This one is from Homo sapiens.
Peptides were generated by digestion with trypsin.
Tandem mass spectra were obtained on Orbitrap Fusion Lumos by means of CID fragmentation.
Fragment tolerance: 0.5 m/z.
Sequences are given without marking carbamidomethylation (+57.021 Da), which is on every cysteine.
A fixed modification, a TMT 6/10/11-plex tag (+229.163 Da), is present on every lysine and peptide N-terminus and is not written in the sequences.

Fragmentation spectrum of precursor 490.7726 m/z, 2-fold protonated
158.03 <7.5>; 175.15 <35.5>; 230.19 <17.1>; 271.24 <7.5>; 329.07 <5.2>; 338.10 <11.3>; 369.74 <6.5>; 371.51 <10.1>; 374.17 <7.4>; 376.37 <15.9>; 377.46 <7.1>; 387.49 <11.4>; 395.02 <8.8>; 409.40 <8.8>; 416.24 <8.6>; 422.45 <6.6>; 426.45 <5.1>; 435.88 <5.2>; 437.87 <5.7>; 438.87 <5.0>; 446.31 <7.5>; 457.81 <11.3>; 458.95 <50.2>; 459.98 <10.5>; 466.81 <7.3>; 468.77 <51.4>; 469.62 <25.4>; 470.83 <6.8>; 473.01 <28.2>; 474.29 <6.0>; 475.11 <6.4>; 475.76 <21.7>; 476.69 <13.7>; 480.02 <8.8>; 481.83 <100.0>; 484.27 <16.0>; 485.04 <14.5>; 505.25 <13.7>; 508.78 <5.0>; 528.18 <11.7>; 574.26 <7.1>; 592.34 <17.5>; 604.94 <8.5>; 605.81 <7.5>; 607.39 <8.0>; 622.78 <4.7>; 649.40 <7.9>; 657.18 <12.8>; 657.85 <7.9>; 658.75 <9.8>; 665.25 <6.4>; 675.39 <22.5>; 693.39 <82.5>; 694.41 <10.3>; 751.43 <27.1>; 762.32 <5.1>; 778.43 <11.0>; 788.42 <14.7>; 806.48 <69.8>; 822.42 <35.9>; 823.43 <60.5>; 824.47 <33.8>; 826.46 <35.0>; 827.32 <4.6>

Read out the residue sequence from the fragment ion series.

The precursor is at m/z 490.7726, its charge is 2+, and its neutral mass is 979.531 Da.

y ladder, read from the C-terminal end, beginning with water plus a proton (19.018):
y1 175.15: +156.13 = R
y? 607.39: +432.24 = a stretch that the mass alone does not identify
y? 694.41: +87.02 = S
Between the last y ion and the whole peptide (MH+): 286.13 = G with the terminal +229.16

Start at 1.007 (a proton) and follow the b series from the N-terminus:
b2 374.17: +373.16 = a gap consistent with G + S, after taking off the terminal +229.16
b3 505.25: +131.08 = M
b4 592.34: +87.09 = S
b5 693.39: +101.05 = T
b6 806.48: +113.09 = L/I
From the final b ion to the whole peptide (MH+ minus water): 156.05 = R

So the match is GSMSTLR, and its mass works out to 979.532 Da. The masses do not tell L from I, so that choice is not read from the ladders.

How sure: high
Peaks accounted for: [(158.03, "y(1)-NH3"), (175.15, "y(1)"), (271.24, "y(2)-NH3"), (374.17, "b(2)"), (481.83, "precursor-H2O(2+)"), (505.25, "b(3)"), (574.26, "b(4)-H2O"), (592.34, "b(4)"), (607.39, "y(5)"), (675.39, "b(5)-H2O"), (693.39, "b(5)"), (694.41, "y(6)"), (778.43, "a(6)"), (788.42, "b(6)-H2O"), (806.48, "b(6)")]